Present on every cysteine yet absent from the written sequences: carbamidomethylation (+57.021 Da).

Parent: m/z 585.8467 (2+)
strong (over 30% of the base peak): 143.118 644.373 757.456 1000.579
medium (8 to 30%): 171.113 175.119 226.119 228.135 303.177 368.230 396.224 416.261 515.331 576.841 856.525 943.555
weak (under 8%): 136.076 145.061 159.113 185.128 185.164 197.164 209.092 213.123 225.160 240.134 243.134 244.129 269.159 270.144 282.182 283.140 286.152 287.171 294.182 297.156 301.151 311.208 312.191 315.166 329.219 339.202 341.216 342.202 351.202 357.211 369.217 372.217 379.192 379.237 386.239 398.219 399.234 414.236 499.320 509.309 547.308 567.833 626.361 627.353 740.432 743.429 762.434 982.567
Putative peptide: GIGSVIEVLQR - confident, 99%
Chemical formula: C51H91N15O16 | Calculated mass: 1169.6768 Da | Error: +1.7 ppm | Matched intensity: 84% | Source protein: Cytosolic arginine sensor for mTORC1 subunit 1 (CASTOR1, Q8WTX7) | Position in protein: 312-322 | Observed mass: 1169.679 Da | Order not fixed by the main ion series: G1-I2
Fragment ions: {"y6+": 757.456, "y9+": 1000.579, "y5+": 644.373, "a2+": 143.118, "y7+": 856.525, "y4+": 515.331, "b2+": 171.113, "y3+": 416.261, "b5-H2O+": 396.224, "y8+": 943.555, "int GSV-H2O": 226.119, "y1+": 175.119, "y2+": 303.177, "precursor-H2O++": 576.841, "b3+": 228.135, "b4-H2O+": 297.156, "a5+": 386.239, "b4+": 315.166, "int GSV": 244.129, "b5+": 414.236, "y9-H2O+": 982.567, "y2-NH3+": 286.152, "y3-NH3+": 399.234, "y5-H2O+": 626.361, "int IE": 243.134, "int GS": 145.061, "a4+": 287.171, "int VIE": 342.202, "b6-H2O+": 509.309, "int VLQ": 341.216, "y6-NH3+": 740.432, "int IGSV": 357.211}

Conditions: Species: Homo sapiens. Note that fragmentation was by HCD.